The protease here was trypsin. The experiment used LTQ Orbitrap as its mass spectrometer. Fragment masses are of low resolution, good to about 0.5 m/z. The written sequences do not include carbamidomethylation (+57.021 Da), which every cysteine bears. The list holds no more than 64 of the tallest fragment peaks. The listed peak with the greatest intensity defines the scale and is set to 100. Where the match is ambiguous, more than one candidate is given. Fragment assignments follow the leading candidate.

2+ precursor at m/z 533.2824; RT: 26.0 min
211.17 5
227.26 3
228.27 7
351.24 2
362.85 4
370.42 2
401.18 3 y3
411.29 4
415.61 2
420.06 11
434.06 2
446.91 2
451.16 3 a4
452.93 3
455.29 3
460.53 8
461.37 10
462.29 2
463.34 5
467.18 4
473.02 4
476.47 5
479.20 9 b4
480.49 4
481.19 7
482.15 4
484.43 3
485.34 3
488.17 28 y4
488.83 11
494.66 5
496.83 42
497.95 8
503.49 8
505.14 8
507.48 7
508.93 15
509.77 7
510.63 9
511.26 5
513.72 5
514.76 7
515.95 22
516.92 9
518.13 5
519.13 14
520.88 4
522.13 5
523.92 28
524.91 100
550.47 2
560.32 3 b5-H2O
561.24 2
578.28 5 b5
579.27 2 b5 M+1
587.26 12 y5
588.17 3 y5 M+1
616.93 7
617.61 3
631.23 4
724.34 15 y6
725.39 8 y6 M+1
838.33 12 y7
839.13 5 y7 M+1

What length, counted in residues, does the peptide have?
9 residues.

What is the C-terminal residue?
R = arginine.

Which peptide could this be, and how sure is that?
NLNHVSYGR[Label:13C(6)], 99%

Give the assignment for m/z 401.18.
Peak m/z 401.18 -> y3: the last 3 residues (YGR), charge 1+.